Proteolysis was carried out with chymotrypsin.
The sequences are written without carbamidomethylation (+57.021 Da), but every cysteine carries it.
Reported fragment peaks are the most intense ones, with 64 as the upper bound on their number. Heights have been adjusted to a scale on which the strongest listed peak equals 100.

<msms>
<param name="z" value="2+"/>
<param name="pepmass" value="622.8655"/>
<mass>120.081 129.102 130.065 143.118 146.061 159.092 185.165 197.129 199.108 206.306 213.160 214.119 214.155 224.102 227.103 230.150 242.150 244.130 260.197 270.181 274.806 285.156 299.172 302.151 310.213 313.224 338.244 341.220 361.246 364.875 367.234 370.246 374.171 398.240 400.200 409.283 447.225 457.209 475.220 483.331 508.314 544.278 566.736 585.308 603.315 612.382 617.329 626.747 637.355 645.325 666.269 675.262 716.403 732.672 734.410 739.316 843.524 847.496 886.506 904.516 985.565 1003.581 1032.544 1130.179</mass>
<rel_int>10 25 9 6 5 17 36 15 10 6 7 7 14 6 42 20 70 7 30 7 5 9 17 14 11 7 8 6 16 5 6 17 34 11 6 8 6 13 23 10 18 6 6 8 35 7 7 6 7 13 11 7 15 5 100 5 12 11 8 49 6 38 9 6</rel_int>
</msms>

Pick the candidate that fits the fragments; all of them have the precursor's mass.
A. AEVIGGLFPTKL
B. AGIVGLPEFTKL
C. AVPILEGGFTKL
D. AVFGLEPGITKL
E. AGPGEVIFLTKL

Answer B: AGIVGLPEFTKL. Looking at matched b and y ions, we get 2 for A, 11 for B, 3 for C, 3 for D and 2 for E.

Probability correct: 0.99
Marked peaks:
immonium F: 120.081
int(IV-CO): 185.165
int(PE-CO): 199.108
int(IV): 213.160
a3: 214.155
int(PE): 227.103
int(TK): 230.150
b3: 242.150
y2: 260.197
int(GIV): 270.181
a4: 313.224
b4: 341.220
y3: 361.246
int(VGLP): 367.234
a5: 370.246
int(PEF): 374.171
b5: 398.240
int(PEFT): 475.220
y4: 508.314
int(PEFTK): 603.315
y5: 637.355
y6-H2O: 716.403
y6: 734.410
y7: 847.496
y8-H2O: 886.506
y8: 904.516
y9: 1003.581